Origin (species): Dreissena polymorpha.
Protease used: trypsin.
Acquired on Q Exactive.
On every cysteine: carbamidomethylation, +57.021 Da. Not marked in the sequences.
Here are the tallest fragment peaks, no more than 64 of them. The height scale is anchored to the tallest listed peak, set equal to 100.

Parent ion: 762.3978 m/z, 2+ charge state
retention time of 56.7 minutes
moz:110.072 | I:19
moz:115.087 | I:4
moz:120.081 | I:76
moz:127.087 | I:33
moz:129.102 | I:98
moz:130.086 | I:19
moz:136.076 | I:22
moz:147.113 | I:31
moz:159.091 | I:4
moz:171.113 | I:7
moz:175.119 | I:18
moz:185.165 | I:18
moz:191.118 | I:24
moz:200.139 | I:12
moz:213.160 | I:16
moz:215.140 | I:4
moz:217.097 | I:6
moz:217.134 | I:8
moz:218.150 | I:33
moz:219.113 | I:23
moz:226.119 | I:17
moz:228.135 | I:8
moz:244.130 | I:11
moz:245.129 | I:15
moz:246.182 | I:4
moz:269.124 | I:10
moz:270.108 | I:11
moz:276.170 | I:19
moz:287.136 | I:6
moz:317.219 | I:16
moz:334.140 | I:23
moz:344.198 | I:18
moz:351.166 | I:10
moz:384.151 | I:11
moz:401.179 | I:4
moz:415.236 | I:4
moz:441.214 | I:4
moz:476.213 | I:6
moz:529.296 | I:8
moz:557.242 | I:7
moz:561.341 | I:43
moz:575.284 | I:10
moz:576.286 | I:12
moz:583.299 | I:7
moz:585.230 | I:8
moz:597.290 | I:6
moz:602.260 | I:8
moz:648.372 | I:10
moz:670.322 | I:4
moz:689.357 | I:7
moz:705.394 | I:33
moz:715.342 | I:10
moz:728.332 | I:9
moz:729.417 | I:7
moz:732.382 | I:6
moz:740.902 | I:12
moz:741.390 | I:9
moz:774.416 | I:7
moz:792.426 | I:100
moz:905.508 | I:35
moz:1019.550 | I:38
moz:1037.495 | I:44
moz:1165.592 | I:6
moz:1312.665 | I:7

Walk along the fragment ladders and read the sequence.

The uncharged mass of the precursor at m/z 762.3978 (2+) is 1522.781 Da.

y series read C-terminus first; origin at water plus a proton (19.018):
y1 147.113: +128.095 = K
y2 218.150: +71.037 = A
y3 317.219: +99.069 = V
y5 561.341: +244.122 = a gap that could be F + P, or L/I + M
y6 648.372: +87.031 = S
y7 705.394: +57.022 = G
y8 792.426: +87.032 = S
y9 905.508: +113.082 = L/I
y10 1019.550: +114.042 = N
Step from the last y ion to MH+: 504.24 = a gap that this step does not resolve

In the b series, reading runs from the N-terminus and begins at a proton (1.007):
b2 219.113: +218.106 = a gap that could be A + F
b3 334.140: +115.027 = D

Across the two ladders, b 334.140 to the complement of y 1019.550: 171.11 = K(+43.01)

So far the sequence reads [218.106 Da]DK[Carbamyl]NLSGS[244.122 Da]VAK, with masses in place of the unread parts. L stands for leucine or isoleucine, which have the same mass.

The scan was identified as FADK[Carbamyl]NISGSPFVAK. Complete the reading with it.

FA weighs 218.106, for the gap of 218.106.
PF weighs 244.121, for the gap of 244.122.
The whole peptide comes to 1522.778 Da, against 1522.781 measured.

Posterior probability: 90%
Fragment assignments:
120.081 → imm(F)
129.102 → y1-H2O+
130.086 → y1-NH3+
147.113 → y1+
171.113 → internal-VA
191.118 → a2+
200.139 → y2-H2O+
217.134 → internal-PF-CO
218.150 → y2+
219.113 → b2+
228.135 → internal-NI
245.129 → internal-PF
287.136 → internal-DK[Carbamyl]
317.219 → y3+
334.140 → b3+
344.198 → y7-H2O++
401.179 → internal-DK[Carbamyl]N
415.236 → internal-PFVA
561.341 → y5+
602.260 → b5-NH3+
648.372 → y6+
705.394 → y7+
715.342 → b6-NH3+
774.416 → y8-H2O+
792.426 → y8+
905.508 → y9+
1019.550 → y10+